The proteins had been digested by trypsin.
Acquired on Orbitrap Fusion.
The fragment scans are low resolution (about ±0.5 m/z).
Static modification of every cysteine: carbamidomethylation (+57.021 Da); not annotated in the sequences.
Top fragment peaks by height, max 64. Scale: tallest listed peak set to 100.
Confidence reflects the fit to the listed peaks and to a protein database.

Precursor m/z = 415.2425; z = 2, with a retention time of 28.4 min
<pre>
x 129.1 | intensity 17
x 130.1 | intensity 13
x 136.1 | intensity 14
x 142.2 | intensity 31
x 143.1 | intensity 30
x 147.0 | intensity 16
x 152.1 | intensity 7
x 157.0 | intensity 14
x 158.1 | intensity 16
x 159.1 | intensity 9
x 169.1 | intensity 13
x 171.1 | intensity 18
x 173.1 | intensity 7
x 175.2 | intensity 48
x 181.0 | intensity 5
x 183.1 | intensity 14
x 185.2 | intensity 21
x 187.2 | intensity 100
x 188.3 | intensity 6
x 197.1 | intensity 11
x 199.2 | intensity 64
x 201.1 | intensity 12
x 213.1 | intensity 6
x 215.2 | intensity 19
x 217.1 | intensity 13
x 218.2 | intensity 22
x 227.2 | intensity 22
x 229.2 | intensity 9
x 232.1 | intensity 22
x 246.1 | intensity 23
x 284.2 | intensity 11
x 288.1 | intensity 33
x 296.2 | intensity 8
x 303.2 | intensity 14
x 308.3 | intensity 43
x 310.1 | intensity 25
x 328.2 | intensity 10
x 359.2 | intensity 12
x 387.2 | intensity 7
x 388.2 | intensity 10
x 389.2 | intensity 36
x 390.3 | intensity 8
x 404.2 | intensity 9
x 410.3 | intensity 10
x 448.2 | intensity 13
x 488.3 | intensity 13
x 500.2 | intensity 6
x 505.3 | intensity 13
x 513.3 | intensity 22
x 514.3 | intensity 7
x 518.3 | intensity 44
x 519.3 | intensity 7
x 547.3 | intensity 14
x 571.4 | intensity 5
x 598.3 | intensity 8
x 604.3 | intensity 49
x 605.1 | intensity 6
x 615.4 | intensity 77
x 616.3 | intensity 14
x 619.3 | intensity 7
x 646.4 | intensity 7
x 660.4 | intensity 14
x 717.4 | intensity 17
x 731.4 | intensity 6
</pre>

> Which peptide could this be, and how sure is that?
ITPETLR (99%)

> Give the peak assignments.
158.1 → y1-NH3
175.2 → y1
187.2 → a2
197.1 → b2-H2O
215.2 → b2
284.2 → a3
288.1 → y2
308.3 → y5(2+)
389.2 → y3
390.3 → y3+i
500.2 → y4-H2O
518.3 → y4
519.3 → y4+i
598.3 → y5-NH3
615.4 → y5
616.3 → y5+i

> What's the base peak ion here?
The peak at m/z 187.2 is a2: the first 2 residues (IT), charge 1+, minus CO.

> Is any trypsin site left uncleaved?
It has none.